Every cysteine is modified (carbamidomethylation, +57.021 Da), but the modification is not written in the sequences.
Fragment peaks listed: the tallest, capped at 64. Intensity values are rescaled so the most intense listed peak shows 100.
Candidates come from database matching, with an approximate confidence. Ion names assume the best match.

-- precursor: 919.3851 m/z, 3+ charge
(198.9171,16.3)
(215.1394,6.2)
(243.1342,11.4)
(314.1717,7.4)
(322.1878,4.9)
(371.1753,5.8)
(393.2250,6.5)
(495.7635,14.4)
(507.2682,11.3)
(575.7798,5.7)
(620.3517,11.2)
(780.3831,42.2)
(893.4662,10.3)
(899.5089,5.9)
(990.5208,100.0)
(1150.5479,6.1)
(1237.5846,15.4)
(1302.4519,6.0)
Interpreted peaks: no ion series assigned
Peptide: unassigned

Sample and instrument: The sample under study is from Homo sapiens. The study examines how the DNA double strand break inducer etoposide changes phosphorylation of the NF-kB subunit RelA and its binding partners over time in U2OS cells. HA-RelA was immunoprecipitated from cells treated with etoposide for 30, 60 or 120 min or with DMSO vehicle, with three biological replicates each. Phosphopeptides were then quantified label-free. Sample conditions: strain: U2OS; material: cells; genotype: stable HA-RelA expression; treatment: etoposide; dose: 50 µM; time: 30 min; medium: DMEM with 10% FBS; extract: anti-HA RelA immunoprecipitation, TiO2 phosphopeptide enrichment. Protease used: trypsin. Measured on Q Exactive HF (HCD).